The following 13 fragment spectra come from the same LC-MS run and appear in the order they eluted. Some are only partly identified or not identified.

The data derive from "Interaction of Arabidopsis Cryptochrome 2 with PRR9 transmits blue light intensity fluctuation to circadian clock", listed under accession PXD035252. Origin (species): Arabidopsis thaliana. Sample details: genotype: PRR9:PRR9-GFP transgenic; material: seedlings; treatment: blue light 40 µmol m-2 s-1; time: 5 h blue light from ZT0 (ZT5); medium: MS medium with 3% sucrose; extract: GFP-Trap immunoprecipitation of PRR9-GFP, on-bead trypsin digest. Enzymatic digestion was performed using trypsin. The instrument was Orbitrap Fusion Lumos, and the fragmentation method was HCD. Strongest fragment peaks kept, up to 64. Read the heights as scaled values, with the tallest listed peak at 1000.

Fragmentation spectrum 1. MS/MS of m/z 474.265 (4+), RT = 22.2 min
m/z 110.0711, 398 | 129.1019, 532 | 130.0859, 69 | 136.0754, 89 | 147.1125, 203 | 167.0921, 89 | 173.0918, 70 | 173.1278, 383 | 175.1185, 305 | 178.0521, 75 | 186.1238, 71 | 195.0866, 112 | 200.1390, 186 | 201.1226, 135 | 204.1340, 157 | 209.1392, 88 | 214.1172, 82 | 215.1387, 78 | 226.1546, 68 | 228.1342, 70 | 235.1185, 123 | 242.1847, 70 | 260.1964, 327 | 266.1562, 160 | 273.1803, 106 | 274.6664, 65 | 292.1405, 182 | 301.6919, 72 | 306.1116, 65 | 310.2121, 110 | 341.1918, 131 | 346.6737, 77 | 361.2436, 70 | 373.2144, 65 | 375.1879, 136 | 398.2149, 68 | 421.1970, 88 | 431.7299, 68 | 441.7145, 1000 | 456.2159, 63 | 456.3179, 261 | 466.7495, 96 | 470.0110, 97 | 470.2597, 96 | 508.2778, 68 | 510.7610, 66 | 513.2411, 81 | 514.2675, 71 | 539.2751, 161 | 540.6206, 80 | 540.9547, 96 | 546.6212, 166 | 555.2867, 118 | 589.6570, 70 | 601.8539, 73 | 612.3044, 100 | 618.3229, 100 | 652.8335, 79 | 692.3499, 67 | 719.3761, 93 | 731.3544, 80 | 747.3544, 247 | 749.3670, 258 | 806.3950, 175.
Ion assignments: y1 +K (147.1125) | y2 +G (204.1340) | y3 +H (341.1918) | y4 +D (456.2159) | y5 +V (555.2867) | y6 +H (692.3499) | y6 2+ (346.6737) | y7 +G (749.3670) | y7 2+ (375.1879) | y8 2+ +I (431.7299) | y10 2+ +GT (510.7610) | b1 +[Carbamidomethyl]-K (186.1238) | b4 2+ +KPH (274.6664) | b11 2+ (601.8539) | y1-H2O (129.1019) | y1-NH3 (130.0859) | y7-H2O (731.3544) | b4-NH3 2+ (266.1562) | precursor-NH3 4+ (470.0110) | immonium H (110.0711) | precursor-NH3 4+ M+1 (470.2597)
Interpretation: [Carbamidomethyl]-KKPHVNIGTIGHVDHGK, 30%; alternatively KKPH[Carbamidomethyl]VNIGTIGHVDHGK, 30%; alternatively another sequence or form, 40%
Localization is not certain.

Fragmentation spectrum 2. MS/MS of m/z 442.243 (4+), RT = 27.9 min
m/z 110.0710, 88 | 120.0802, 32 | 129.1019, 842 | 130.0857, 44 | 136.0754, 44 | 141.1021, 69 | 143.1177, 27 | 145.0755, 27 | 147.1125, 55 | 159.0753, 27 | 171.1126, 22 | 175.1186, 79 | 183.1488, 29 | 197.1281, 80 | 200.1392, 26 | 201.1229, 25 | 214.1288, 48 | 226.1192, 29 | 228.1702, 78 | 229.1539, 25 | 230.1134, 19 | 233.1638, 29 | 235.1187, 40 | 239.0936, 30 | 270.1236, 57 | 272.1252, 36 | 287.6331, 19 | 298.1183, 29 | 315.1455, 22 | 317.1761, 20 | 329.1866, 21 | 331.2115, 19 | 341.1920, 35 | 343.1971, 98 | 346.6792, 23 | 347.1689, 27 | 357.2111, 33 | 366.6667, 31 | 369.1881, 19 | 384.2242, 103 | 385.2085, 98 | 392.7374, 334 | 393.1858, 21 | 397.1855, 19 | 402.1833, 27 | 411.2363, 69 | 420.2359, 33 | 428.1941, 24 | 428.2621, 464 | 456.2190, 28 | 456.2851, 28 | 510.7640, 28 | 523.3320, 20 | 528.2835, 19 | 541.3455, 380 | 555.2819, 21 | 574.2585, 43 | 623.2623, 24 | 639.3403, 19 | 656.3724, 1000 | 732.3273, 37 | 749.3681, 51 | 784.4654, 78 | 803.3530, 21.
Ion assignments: y1 +K (147.1125) | y3 +HG (341.1920) | y4 +D (456.2190) | y5 +V (555.2819) | y6 2+ +H (346.6792) | y7 +G (749.3681) | y10 2+ +GTI (510.7640) | b3 +KPH[Carbamidomethyl] (420.2359) | b5 2+ +VN (317.1761) | y1-H2O (129.1019) | y1-NH3 (130.0857) | immonium H (110.0710)
Interpretation: KPH[Carbamidomethyl]VNIGTIGHVDHGK, 30%; alternatively [Carbamidomethyl]-KPHVNIGTIGHVDHGK, 5%; alternatively another sequence or form, 65%
Localization is not certain.

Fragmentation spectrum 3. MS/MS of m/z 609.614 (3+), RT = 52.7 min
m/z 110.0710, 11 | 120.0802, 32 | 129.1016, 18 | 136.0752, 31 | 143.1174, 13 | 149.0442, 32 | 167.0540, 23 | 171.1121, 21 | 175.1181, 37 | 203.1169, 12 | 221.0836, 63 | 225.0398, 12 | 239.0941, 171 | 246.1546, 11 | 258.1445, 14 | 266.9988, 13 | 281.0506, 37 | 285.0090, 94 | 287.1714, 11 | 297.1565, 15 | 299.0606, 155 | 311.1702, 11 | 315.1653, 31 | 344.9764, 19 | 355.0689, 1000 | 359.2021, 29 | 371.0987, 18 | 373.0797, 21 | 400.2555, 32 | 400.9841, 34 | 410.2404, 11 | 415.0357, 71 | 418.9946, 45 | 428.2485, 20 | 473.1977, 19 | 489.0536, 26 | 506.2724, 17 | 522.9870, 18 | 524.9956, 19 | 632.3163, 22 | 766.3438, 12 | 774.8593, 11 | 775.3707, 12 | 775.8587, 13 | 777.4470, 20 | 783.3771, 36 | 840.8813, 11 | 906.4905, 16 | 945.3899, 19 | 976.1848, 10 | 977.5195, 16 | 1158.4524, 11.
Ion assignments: y1 +R (175.1181) | y3 +PS (359.2021) | y4 +F (506.2724) | y6 +NY (783.3771) | y12 2+ (774.8593) | b7 (945.3899) | b7 2+ (473.1977) | y6-NH3 (766.3438) | immonium H (110.0710) | immonium F (120.0802) | immonium Y (136.0752)
Interpretation: FMHRDEEVNYFPSR, 90%
Chemical formula: C81H115N23O24S | Bond coverage: 6 of 13

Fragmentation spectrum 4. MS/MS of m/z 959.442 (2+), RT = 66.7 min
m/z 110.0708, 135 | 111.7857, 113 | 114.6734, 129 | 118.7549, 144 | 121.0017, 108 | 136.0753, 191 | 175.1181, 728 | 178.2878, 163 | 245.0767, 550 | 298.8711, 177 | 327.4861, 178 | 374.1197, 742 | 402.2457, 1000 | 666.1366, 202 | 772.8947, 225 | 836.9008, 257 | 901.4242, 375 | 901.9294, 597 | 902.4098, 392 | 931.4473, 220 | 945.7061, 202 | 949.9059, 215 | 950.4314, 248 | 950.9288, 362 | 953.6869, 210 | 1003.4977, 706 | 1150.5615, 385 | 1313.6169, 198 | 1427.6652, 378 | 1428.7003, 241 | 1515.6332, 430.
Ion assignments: y1 +R (175.1181) | y3 +QV (402.2457) | y13 2+ (836.9008) | y14 2+ +E (901.4242) | b2 +DE (245.0767) | b3 +E (374.1197) | b12 (1515.6332) | y8-NH3 (1003.4977) | y9-NH3 (1150.5615) | y10-NH3 (1313.6169) | y11-NH3 (1427.6652) | precursor-NH3 2+ (950.4314) | immonium Y (136.0753) | y14 2+ M+1 (901.9294) | precursor-NH3 2+ M+1 (950.9288)
Interpretation: DEEVNYFPSRYDQVR selected as M+1, 90%
Chemical formula: C84H121N23O29 | Bond coverage: 5 of 14

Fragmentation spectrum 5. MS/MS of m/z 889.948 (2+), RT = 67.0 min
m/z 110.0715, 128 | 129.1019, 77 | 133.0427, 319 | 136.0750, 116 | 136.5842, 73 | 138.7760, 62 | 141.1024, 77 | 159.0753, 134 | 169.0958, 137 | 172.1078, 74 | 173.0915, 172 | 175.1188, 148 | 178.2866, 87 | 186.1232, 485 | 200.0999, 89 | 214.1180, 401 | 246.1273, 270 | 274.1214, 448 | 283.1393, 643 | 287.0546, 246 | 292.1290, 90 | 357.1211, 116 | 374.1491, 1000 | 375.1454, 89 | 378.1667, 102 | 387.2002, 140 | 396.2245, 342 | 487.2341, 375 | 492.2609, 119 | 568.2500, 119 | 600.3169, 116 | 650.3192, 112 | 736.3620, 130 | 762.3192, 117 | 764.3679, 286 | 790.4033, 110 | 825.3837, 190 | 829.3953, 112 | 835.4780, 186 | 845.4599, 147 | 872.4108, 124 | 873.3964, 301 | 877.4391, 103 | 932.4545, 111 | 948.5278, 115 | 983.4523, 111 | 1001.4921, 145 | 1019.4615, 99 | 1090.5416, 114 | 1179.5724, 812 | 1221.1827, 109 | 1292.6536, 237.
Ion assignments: y9 (825.3837) | y11 +SA (983.4523) | y13 +PV (1179.5724) | y14 +I (1292.6536) | b2 +NV (214.1180) | b3 +C[Carbamidomethyl] (374.1491) | b4 +I (487.2341) | b5 +I (600.3169) | b3-NH3 (357.1211) | a2 (186.1232) | int NPA (283.1393) | immonium H (110.0715) | immonium C(cam) (133.0427)
Interpretation: NVC[Carbamidomethyl]IIPVSAHGTNPASAA, 90%
Chemical formula: C75H123N23O25S | Bond coverage: 6 of 17

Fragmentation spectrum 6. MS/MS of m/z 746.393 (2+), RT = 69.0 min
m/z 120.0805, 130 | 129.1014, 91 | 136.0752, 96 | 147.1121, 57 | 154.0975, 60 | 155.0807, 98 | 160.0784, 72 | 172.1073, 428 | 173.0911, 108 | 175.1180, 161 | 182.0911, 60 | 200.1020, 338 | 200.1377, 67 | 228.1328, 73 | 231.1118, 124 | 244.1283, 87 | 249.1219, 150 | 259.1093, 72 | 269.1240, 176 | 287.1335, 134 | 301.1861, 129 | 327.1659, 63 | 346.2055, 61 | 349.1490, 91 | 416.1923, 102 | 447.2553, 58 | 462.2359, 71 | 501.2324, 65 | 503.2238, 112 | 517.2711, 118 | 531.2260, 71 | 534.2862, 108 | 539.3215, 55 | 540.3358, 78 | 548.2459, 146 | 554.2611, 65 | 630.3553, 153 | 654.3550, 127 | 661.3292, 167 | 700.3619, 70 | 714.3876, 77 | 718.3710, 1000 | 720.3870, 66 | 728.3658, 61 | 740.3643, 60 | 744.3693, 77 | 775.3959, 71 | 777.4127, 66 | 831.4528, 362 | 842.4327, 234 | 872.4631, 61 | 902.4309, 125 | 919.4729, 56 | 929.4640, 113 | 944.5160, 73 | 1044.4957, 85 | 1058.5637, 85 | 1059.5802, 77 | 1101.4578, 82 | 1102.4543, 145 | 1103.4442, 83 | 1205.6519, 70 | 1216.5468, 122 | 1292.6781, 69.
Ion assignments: y1 +K (147.1121) | y4 +GAA (346.2055) | y5 +T (447.2553) | y6 +S (534.2862) | y8 +PS (718.3710) | y9 +I (831.4528) | y12 +FNI (1205.6519) | y13 +S (1292.6781) | b2 +[Carbamidomethyl]-AA (200.1020) | b3 +S (287.1335) | b5 +FN (548.2459) | b6 +I (661.3292) | y1-H2O (129.1014) | y2-H2O (200.1377) | y8-H2O (700.3619) | b2-H2O (182.0911) | b3-H2O (269.1240) | b4-H2O (416.1923) | a2 (172.1073) | int NI (228.1328) | int SFN (349.1490) | int SFNI (462.2359) | immonium F (120.0805)
Interpretation: [Carbamidomethyl]-AASFNIIPSSTGAAK, 70%; alternatively another sequence or form, 30%

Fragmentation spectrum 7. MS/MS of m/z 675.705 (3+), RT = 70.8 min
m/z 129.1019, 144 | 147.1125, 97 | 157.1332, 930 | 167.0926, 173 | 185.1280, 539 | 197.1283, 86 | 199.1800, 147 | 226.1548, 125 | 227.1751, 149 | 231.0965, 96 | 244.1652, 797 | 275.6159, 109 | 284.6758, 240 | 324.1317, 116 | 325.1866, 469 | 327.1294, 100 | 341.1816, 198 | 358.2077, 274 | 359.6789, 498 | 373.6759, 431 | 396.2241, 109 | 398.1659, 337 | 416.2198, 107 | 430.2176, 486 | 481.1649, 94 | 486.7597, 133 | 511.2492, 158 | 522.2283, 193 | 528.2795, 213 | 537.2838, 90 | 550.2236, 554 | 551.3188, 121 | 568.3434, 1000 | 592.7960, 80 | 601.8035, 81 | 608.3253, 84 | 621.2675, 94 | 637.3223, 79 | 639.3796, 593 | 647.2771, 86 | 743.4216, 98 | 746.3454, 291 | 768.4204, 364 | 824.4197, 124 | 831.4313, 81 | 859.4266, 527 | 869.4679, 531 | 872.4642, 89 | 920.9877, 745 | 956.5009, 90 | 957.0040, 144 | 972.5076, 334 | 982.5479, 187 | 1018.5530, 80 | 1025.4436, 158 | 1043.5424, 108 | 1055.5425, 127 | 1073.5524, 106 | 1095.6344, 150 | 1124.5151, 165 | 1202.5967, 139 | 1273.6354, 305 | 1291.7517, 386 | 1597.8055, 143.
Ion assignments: y1 +K (147.1125) | y2 +P (244.1652) | y3 +N (358.2077) | y5 +PL (568.3434) | y5 2+ (284.6758) | y6 +A (639.3796) | y7 +E (768.4204) | y8 +T (869.4679) | y9 +L (982.5479) | y10 +L (1095.6344) | y12 +PV (1291.7517) | y13 2+ +H[Carbamidomethyl] (743.4216) | y15 2+ +EE (872.4642) | y16 2+ +P (920.9877) | y17 2+ +A (956.5009) | b2 +IA (185.1280) | b9 (1043.5424) | y1-H2O (129.1019) | y2-H2O (226.1548) | y3-NH3 (341.1816) | y5-NH3 (551.3188) | a2 (157.1332) | int PV (197.1283) | int LL-CO (199.1800) | int LL (227.1751) | int TE (231.0965) | int EH[Carbamidomethyl] (324.1317) | int PLN (325.1866) | int APLN (396.2241) | int PEEH[Carbamidomethyl] (550.2236) | int PEEH[Carbamidomethyl]P (647.2771) | int PEEH[Carbamidomethyl]PV (746.3454) | y17 2+ M+1 (957.0040)
Interpretation: IAPEEH[Carbamidomethyl]PVLLTEAPLNPK, 85%; alternatively another sequence or form, 15%
Chemical formula: C92H149N23O28 | Bond coverage: 14 of 17

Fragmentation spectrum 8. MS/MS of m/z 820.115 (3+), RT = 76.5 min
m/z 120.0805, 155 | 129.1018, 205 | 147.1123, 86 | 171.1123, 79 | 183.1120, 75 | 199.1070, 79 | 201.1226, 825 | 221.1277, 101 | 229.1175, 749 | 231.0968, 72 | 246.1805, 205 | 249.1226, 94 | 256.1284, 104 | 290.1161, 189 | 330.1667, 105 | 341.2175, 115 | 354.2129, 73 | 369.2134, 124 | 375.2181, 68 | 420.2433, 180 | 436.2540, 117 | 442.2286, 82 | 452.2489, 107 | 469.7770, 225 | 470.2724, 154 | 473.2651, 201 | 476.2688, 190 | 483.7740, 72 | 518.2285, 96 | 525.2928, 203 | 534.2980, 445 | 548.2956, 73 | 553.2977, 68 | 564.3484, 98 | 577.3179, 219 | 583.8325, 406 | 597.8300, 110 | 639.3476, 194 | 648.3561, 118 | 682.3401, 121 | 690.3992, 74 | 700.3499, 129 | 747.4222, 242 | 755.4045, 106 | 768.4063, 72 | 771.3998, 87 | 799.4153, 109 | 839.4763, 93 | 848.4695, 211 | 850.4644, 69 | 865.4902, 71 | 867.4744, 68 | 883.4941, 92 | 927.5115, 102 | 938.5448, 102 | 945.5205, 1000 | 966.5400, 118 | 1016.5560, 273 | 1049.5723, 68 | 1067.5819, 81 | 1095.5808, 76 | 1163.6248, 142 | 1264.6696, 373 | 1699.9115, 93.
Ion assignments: y1 +K (147.1123) | y2 +V (246.1805) | y3 +E (375.2181) | y4 +T (476.2688) | y5 +T (577.3179) | y6 +L (690.3992) | y7 +G (747.4222) | y8 +T (848.4695) | y9 +P (945.5205) | y9 2+ (473.2651) | y10 +A (1016.5560) | y17 (1699.9115) | y17 2+ (850.4644) | b2 +VE (229.1175) | b3 +T (330.1667) | b5 +GM (518.2285) | y1-H2O (129.1018) | y9-H2O (927.5115) | a2 (201.1226) | int VA (171.1123) | int PT (199.1070) | int ET (231.0968) | int PTG (256.1284) | int TGM (290.1161) | int TVAP (369.2134)
Interpretation: VETGMIKPGMVVTVAPTGLTTEVK, 75%; alternatively another sequence or form, 25%

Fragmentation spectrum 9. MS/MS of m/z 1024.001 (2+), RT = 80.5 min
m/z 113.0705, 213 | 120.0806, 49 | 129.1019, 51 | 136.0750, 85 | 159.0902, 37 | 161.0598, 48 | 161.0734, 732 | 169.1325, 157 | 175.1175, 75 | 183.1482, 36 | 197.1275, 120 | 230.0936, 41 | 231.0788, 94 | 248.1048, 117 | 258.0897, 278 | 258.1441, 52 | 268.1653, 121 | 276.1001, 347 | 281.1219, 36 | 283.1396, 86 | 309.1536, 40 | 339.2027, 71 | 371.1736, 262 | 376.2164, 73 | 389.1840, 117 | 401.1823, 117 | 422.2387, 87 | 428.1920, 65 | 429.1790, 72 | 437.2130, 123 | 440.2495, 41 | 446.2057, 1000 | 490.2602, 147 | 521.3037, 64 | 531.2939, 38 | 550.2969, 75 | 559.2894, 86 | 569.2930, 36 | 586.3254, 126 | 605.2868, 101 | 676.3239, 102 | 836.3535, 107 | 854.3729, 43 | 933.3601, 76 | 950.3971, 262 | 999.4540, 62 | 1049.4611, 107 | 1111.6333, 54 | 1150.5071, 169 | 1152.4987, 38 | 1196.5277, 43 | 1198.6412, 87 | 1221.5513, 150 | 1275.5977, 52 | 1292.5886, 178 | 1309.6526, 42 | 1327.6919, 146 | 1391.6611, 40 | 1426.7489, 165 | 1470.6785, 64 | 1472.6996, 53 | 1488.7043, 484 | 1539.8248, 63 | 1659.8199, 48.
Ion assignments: y4 (376.2164) | y5 +N (490.2602) | y6 +D (605.2868) | y7 +A (676.3239) | y8 +C[Carbamidomethyl] (836.3535) | y9 +N (950.3971) | y10 +V (1049.4611) | y11 +T (1150.5071) | y12 +A (1221.5513) | y13 +A (1292.5886) | y14 +V (1391.6611) | y15 +P (1488.7043) | b2 +[Carbamidomethyl]-MS (276.1001) | b3 +L (389.1840) | b4 +G (446.2057) | b5 +L (559.2894) | y1-H2O (129.1019) | y3-NH3 (258.1441) | b2-H2O (258.0897) | b3-H2O (371.1736) | b4-H2O (428.1920) | a1 (161.0734) | a2 (248.1048) | a5 (531.2939) | int PV-CO (169.1325) | int PV (197.1275) | int GLP (268.1653) | int PVAA (339.2027) | int PVAAT (440.2495)
Interpretation: [Carbamidomethyl]-MSLGLPVAATVNC[Carbamidomethyl]ADNTGAK, 65%; alternatively M[Carbamidomethyl]SLGLPVAATVNC[Carbamidomethyl]ADNTGAK, 5%; alternatively another sequence or form, 30%
Localization is not certain.

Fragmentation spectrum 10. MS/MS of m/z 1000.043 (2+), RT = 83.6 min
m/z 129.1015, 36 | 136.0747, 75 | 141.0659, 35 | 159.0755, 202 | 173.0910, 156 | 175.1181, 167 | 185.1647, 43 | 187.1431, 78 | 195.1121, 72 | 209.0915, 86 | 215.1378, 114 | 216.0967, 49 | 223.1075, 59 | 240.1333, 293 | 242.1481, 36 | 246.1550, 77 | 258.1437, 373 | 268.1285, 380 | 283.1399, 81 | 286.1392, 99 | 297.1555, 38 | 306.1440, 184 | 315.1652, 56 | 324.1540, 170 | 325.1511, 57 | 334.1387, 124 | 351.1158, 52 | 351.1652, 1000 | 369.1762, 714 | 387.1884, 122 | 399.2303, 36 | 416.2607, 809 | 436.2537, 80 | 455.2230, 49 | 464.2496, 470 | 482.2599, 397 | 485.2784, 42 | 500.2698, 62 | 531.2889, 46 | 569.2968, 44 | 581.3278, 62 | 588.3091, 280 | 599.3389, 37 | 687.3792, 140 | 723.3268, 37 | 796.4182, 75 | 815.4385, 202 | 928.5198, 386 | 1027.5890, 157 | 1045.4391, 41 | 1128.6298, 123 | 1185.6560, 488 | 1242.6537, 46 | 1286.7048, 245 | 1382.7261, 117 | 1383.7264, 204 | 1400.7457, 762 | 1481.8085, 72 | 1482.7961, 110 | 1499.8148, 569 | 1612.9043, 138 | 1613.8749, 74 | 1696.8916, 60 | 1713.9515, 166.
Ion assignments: y1 +R (175.1181) | y2 +A (246.1550) | y4 +GI (416.2607) | y5 +D (531.2889) | y6 +G (588.3091) | y7 +V (687.3792) | y8 +Q (815.4385) | y9 +L (928.5198) | y10 +V (1027.5890) | y11 +T (1128.6298) | y12 +G (1185.6560) | y13 +T (1286.7048) | y14 +N (1400.7457) | y15 +V (1499.8148) | y16 +I (1612.9043) | y17 +T (1713.9515) | b2 +[Carbamidomethyl]-EV (286.1392) | b3 +T (387.1884) | b4 +I (500.2698) | b5 +V (599.3389) | y4-NH3 (399.2303) | y14-H2O (1382.7261) | y14-NH3 (1383.7264) | y15-H2O (1481.8085) | y15-NH3 (1482.7961) | b2-H2O (268.1285) | b3-H2O (369.1762) | b4-H2O (482.2599) | b5-H2O (581.3278) | b7-H2O (796.4182) | a1 (159.0755) | a2 (258.1437) | int TI-CO (187.1431) | int TI (215.1378) | int NT (216.0967) | int LQ (242.1481) | int VNT-H2O (297.1555) | int VNT (315.1652)
Interpretation: [Carbamidomethyl]-EVTIVNTGTVLQVGDGIAR, 40%; alternatively E[Carbamidomethyl]VTIVNTGTVLQVGDGIAR, 20%; alternatively another sequence or form, 40%
Localization is not certain.

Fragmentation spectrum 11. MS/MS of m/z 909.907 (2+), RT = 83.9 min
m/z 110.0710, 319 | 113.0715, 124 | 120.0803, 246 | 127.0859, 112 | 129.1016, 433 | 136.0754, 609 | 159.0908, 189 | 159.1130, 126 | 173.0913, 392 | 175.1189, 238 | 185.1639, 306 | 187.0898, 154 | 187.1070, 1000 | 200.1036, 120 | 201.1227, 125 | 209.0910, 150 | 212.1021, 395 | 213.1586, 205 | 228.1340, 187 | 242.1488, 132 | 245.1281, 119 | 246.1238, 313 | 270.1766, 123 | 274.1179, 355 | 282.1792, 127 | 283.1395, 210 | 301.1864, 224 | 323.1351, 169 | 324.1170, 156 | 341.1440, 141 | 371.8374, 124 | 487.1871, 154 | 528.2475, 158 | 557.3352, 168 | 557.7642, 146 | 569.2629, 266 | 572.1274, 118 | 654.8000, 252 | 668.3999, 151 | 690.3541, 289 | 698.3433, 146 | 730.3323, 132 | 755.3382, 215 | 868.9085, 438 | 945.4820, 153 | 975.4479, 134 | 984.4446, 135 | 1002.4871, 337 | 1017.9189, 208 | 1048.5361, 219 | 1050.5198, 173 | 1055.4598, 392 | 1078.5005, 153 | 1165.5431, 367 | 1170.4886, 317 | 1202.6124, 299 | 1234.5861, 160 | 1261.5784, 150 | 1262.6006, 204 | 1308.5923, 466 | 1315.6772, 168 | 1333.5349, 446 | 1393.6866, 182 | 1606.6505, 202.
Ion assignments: y1 +R (175.1189) | y5 (569.2629) | y6 +W (755.3382) | y8 +NE[Carbamidomethyl] (1055.4598) | y9 +D (1170.4886) | y10 +Y (1333.5349) | y12 +SW (1606.6505) | b2 +LV (213.1586) | y2-NH3 (245.1281) | b3-H2O (282.1792) | a2 (185.1639) | immonium Y (136.0754) | immonium W (159.0908)
Interpretation: LVSWYDNE[Carbamidomethyl]WGYSSR, 70%; alternatively another sequence or form, 30%

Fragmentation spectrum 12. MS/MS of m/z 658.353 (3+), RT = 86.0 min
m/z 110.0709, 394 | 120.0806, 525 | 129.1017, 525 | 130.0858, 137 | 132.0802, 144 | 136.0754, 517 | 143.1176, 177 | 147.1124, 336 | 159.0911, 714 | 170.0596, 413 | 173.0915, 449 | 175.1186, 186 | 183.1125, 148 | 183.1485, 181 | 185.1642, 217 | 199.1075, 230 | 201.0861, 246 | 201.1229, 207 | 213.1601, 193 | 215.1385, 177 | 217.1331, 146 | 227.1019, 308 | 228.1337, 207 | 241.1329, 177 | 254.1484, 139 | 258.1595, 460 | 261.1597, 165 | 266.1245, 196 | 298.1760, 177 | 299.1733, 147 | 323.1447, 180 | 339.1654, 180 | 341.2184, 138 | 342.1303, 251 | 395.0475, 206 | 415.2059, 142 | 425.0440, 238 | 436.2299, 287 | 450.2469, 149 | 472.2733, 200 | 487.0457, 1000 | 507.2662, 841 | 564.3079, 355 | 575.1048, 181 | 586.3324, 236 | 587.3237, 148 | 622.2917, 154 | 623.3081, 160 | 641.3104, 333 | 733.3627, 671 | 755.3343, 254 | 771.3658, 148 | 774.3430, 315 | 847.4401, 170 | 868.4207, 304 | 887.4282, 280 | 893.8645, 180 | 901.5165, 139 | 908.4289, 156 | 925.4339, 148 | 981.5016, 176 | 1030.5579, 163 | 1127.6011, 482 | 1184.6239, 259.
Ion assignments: y1 +K (147.1124) | y7 (901.5165) | y8 +E (1030.5579) | y9 +P (1127.6011) | y9 2+ (564.3079) | b2 +[Carbamidomethyl]-AH (266.1245) | b3 +G (323.1447) | b4 +L (436.2299) | b5 +A (507.2662) | b7 +PE (733.3627) | y1-H2O (129.1017) | y1-NH3 (130.0858) | int PED (342.1303) | int PEDLYH (755.3343) | immonium H (110.0709) | immonium Y (136.0754)
Interpretation: [Carbamidomethyl]-AHGLAPEIPEDLYHLIK, 60%; alternatively AH[Carbamidomethyl]GLAPEIPEDLYHLIK, 10%; alternatively another sequence or form, 30%
Localization is not certain.

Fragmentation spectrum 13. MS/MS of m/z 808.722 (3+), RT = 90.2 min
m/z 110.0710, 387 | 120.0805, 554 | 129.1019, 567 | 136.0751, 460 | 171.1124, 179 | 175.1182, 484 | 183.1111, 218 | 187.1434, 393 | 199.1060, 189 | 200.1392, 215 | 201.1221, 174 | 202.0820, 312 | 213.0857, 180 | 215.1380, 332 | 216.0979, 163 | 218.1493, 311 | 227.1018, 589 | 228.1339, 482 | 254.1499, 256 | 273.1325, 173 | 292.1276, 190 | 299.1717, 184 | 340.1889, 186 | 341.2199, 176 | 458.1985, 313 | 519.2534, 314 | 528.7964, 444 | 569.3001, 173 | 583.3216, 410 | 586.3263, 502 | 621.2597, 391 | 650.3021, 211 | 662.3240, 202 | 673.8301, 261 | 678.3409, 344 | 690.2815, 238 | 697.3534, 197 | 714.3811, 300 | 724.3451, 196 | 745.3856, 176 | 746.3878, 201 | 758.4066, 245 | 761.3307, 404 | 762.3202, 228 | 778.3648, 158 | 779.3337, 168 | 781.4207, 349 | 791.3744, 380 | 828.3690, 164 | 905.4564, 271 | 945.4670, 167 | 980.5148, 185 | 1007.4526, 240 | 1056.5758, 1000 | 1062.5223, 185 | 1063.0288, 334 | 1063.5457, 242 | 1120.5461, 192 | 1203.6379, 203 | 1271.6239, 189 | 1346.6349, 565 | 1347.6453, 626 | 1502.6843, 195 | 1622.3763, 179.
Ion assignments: y2 +AK (218.1493) | y4 +WD (519.2534) | y5 +M (650.3021) | y6 +Q (778.3648) | y8 +TQ (1007.4526) | y9 +L (1120.5461) | y11 +PE (1346.6349) | y11 2+ (673.8301) | b2 +[Carbamidomethyl]-GS (202.0820) | b4 +QQ (458.1985) | b5 +Y (621.2597) | b7 +SA (779.3337) | y1-H2O (129.1019) | y2-H2O (200.1392) | y2-NH3 (201.1221) | b6-H2O (690.2815) | b7-H2O (761.3307) | b7-NH3 (762.3202) | int PEL (340.1889) | int PELTQQ (697.3534) | immonium Y (136.0751) | y11 M+1 (1347.6453)
Interpretation: [Carbamidomethyl]-GSQQYSALSVPELTQQMWDAK, 75%; alternatively another sequence or form, 25%